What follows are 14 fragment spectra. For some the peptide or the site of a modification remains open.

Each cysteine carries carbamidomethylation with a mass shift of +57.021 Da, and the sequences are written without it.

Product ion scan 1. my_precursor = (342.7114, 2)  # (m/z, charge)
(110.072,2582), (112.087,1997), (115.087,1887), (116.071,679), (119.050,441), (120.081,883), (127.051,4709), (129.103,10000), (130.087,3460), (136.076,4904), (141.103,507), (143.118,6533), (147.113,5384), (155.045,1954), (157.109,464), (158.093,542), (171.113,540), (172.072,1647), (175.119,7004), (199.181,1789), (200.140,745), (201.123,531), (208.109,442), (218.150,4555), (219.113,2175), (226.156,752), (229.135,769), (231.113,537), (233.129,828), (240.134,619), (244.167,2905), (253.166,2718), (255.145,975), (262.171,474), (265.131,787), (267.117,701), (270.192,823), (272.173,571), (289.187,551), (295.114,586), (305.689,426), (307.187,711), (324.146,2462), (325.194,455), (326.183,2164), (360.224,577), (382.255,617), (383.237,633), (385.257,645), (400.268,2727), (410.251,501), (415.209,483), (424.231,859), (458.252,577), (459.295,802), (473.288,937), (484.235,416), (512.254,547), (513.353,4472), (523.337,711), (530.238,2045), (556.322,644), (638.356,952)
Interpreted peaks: 147.113 y1, 218.150 y2, 289.187 y3, 360.224 y4, 129.103 y1-18, 130.087 y1-17, 200.140 y2-18, 201.123 y2-17, 307.187 b3-18, 112.087 imm R-17
Suggested sequence: RAPAAAK
Chance of being right: 70%

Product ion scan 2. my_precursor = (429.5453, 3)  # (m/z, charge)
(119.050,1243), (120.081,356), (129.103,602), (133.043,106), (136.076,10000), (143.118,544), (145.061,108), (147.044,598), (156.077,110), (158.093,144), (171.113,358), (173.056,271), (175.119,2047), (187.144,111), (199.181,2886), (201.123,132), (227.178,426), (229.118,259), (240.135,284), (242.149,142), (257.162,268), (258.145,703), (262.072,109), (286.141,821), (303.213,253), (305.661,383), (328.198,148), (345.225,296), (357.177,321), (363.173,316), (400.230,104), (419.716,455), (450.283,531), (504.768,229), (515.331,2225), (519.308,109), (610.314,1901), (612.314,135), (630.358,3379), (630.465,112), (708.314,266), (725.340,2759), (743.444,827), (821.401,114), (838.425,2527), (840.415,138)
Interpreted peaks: no ion series assigned
Suggested sequence: no confident match

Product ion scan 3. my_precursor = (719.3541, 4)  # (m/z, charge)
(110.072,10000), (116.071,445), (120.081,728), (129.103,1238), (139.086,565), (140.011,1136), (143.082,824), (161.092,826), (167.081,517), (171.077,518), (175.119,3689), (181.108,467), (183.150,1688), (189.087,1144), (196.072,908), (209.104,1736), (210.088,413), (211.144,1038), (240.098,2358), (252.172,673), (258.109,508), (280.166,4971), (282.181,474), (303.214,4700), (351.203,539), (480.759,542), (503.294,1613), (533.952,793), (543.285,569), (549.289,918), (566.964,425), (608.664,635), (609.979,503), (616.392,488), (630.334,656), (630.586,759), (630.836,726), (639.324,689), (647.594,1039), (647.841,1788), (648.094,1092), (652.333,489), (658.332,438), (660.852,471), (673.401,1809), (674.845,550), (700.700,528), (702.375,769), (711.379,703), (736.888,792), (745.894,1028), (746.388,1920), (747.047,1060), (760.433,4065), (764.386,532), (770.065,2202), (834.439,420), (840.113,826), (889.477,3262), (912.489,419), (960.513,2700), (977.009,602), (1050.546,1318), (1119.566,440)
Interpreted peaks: no ion series assigned
Suggested sequence: unassigned

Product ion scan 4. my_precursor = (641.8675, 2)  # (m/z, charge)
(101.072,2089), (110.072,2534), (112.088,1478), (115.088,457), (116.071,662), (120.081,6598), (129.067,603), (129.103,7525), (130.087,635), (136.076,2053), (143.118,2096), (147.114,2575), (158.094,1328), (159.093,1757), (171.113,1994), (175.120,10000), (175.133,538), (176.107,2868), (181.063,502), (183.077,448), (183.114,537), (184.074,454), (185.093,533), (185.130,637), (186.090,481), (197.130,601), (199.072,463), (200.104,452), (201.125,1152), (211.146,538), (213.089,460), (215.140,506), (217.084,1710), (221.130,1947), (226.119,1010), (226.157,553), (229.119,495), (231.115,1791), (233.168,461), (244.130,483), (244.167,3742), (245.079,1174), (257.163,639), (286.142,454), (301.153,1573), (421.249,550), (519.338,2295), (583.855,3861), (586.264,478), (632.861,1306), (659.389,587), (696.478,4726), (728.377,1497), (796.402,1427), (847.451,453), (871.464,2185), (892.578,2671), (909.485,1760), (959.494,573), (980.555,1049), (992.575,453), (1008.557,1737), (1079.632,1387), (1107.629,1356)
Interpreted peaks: no ion series assigned
Suggested sequence: no peptide assigned

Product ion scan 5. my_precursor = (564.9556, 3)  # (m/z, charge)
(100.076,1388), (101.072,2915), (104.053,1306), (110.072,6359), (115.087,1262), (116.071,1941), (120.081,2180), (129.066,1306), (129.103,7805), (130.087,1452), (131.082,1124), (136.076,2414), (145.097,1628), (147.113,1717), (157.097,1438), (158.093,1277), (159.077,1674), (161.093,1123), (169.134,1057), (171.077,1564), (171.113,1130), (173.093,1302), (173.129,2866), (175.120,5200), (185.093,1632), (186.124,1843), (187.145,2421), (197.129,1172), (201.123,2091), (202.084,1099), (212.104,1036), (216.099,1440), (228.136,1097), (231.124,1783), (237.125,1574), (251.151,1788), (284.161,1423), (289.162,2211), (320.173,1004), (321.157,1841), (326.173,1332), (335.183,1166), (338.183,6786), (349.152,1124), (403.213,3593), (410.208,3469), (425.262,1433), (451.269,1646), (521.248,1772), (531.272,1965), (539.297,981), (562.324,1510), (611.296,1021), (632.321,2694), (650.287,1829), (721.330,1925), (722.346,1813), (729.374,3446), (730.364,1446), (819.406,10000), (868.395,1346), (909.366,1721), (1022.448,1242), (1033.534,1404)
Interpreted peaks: 175.120 y1, 521.248 y4, 650.287 y5, 721.330 y6, 868.395 y7, 158.093 y1-17, 101.072 imm Q, 104.053 imm M, 120.081 imm F
Suggested sequence: RLSKPENFAEMQSR
Chance of being right: 75%

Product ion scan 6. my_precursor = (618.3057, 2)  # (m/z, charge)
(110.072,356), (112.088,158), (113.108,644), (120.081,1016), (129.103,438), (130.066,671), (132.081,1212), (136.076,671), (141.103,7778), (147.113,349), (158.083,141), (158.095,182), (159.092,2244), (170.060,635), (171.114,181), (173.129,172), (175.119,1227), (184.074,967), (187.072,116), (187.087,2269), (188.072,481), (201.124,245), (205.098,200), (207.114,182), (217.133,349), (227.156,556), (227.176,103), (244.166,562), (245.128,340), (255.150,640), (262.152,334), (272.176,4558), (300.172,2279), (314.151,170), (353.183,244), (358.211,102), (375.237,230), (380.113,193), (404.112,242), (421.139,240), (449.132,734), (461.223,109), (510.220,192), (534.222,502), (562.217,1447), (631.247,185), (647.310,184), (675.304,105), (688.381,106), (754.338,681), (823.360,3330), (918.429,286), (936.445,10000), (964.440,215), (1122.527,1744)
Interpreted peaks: no ion series assigned
Suggested sequence: no confident match

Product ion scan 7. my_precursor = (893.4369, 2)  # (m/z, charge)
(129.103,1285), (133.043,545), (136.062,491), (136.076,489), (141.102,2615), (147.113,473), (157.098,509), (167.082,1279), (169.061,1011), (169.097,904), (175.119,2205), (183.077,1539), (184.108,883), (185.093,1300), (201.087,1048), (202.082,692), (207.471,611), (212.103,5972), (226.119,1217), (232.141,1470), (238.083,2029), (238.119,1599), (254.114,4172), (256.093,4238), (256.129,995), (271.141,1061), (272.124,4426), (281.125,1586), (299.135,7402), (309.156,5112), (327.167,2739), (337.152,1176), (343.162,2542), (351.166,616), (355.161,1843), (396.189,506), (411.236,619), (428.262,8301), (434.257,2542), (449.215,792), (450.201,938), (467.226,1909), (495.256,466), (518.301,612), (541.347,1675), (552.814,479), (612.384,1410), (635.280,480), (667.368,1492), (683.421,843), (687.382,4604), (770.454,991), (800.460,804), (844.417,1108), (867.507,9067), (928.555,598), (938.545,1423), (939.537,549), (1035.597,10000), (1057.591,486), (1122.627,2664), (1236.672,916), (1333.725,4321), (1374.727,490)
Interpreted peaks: no ion series assigned
Suggested sequence: no reliable match

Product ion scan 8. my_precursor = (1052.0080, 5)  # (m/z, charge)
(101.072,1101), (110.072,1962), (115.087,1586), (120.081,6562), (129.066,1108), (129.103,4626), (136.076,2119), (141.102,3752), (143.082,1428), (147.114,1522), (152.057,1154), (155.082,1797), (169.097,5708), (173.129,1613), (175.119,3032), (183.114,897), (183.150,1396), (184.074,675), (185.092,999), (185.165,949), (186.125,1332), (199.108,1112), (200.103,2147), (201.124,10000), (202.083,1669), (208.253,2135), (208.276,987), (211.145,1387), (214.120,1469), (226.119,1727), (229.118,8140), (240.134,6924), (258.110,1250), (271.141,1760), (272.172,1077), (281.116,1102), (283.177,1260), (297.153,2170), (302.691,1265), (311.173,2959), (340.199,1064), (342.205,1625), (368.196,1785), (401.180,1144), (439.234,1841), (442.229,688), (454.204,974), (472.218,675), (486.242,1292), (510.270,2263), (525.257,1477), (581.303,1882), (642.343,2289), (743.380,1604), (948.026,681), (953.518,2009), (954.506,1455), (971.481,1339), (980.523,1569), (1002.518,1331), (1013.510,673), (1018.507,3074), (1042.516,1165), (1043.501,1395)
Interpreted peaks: no ion series assigned
Suggested sequence: no reliable match

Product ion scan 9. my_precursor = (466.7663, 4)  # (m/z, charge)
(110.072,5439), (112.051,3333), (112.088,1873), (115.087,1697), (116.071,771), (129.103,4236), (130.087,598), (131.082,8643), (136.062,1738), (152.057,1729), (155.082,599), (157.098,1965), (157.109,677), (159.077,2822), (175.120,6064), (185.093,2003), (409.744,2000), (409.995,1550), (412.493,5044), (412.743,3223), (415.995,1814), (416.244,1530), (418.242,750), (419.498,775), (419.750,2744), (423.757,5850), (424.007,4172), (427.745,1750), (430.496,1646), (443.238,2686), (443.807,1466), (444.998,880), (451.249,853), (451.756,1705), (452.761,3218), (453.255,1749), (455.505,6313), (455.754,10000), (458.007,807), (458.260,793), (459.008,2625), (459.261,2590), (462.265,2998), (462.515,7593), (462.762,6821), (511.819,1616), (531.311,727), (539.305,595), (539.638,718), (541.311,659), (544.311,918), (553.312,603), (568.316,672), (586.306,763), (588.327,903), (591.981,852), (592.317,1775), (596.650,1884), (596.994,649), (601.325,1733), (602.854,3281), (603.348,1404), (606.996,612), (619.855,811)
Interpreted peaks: no ion series assigned
Suggested sequence: unidentified

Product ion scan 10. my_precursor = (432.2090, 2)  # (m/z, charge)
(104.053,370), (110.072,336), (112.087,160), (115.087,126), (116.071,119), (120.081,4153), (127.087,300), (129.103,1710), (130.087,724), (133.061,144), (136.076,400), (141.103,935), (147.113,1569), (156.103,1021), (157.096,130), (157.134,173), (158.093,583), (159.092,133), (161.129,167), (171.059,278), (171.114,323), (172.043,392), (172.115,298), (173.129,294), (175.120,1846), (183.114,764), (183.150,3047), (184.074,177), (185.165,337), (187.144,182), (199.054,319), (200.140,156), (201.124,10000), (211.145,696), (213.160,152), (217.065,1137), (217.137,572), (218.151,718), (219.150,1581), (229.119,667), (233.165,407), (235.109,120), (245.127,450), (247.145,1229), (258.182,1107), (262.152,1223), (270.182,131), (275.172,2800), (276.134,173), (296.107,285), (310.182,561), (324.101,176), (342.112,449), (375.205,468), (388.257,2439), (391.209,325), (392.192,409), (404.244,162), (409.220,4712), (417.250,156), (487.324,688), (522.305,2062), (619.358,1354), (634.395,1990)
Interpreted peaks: no ion series assigned
Suggested sequence: not identified

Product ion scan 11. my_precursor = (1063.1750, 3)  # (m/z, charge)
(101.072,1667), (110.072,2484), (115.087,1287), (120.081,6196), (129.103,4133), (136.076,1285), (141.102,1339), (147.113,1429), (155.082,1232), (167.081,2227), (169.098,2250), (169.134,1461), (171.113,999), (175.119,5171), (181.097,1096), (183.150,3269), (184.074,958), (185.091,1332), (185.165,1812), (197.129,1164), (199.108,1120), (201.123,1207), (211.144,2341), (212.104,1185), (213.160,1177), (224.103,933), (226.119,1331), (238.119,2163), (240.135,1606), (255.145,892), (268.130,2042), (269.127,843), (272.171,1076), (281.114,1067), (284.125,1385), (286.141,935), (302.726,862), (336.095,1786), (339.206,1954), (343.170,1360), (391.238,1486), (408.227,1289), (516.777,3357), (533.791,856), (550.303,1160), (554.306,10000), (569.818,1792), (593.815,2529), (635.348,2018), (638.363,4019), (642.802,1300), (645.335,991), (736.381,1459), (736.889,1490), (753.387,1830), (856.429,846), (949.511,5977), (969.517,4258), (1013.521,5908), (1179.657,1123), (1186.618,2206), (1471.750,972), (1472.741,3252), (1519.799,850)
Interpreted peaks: no ion series assigned
Suggested sequence: unassigned

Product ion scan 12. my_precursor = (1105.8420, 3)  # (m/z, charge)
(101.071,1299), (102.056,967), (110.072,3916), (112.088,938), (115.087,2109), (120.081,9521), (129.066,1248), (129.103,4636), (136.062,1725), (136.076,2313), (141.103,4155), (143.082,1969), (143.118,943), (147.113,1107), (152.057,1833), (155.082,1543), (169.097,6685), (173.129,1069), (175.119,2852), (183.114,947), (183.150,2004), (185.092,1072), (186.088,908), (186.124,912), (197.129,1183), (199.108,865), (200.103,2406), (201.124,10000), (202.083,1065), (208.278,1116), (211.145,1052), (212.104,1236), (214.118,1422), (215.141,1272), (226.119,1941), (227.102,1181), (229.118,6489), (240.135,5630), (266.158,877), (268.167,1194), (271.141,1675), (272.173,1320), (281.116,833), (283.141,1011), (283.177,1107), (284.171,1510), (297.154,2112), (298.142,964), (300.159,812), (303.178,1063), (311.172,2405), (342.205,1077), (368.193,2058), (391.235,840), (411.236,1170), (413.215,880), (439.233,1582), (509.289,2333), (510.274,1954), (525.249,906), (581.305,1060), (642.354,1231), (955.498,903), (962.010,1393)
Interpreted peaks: no ion series assigned
Suggested sequence: none found

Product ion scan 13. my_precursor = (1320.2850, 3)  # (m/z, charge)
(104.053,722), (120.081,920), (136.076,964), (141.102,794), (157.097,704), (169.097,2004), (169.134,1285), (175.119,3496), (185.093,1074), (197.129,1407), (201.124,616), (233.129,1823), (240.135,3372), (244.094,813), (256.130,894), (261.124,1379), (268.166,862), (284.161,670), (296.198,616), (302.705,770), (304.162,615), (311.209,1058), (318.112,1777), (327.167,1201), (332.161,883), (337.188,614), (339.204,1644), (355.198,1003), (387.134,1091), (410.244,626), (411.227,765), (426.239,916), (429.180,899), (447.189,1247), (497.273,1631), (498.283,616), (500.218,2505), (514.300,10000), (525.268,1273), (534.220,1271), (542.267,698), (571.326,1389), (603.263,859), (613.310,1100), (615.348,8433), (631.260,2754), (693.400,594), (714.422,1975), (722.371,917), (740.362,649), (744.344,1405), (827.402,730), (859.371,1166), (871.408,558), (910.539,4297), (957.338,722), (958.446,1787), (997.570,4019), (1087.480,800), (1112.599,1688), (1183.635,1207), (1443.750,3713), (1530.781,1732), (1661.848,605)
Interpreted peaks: no ion series assigned
Suggested sequence: not identified

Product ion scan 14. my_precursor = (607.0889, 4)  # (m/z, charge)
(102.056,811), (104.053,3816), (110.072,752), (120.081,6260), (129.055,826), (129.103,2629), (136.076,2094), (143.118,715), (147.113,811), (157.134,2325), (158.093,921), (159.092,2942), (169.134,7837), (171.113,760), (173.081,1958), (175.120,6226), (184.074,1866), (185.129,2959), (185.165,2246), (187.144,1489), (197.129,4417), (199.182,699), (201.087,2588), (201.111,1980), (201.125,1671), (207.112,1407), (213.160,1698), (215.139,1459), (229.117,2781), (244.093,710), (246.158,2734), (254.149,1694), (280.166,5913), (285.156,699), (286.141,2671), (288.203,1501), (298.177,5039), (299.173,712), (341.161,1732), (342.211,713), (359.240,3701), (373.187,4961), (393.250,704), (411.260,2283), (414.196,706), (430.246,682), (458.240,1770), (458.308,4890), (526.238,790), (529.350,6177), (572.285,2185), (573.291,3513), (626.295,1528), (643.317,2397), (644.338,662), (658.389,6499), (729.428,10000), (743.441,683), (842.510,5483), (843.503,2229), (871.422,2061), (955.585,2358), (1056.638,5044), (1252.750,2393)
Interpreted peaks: no ion series assigned
Suggested sequence: unknown

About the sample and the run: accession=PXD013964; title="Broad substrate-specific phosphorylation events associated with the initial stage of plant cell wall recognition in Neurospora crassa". The biological source of the sample is Neurospora crassa. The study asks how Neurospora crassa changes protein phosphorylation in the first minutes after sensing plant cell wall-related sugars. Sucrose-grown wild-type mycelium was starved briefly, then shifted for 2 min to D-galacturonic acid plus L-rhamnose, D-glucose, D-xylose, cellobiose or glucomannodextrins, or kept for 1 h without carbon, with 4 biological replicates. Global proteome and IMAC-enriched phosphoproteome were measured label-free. Mycelia lysed, reduced, alkylated, trypsin digested, C18 desalted; 200 µg peptides enriched for phosphopeptides by Fe3+-NTA IMAC; label-free LC-MS/MS on Q Exactive (HF) for global and phospho-proteome. Proteolytic enzyme: trypsin.